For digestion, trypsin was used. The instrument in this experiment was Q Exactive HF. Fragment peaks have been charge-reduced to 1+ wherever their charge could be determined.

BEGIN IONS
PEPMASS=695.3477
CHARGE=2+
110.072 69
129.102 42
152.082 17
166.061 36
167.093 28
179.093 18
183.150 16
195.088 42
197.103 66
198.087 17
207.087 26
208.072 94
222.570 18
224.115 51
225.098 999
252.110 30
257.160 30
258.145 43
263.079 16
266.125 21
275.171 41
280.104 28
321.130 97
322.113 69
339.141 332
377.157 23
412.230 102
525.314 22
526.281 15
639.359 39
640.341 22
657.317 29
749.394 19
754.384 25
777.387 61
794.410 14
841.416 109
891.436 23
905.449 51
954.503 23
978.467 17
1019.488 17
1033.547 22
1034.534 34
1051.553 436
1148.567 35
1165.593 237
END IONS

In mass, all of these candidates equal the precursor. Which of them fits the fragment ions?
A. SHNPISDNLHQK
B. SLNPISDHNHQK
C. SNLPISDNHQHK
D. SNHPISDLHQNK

(A)
Matching b and y ions: 13 for A, 4 for B, 3 for C and 7 for D.

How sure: secure
Identified fragments: 275.171 = y2 | 412.230 = y3 | 525.314 = y4 | 639.359 = y5 | 754.384 = y6 | 841.416 = y7 | 954.503 = y8 | 1051.553 = y9 | 526.281 = y9^2+ | 1165.593 = y10 | 225.098 = b2 | 339.141 = b3 | 978.467 = b9 | 129.102 = y1-H2O | 257.160 = y2-H2O | 258.145 = y2-NH3 | 1033.547 = y9-H2O | 1034.534 = y9-NH3 | 1148.567 = y10-NH3 | 207.087 = b2-H2O | 321.130 = b3-H2O | 322.113 = b3-NH3 | 197.103 = a2 | 224.115 = HN-CO internal | 252.110 = HN internal | 266.125 = HQ internal | 110.072 = immonium H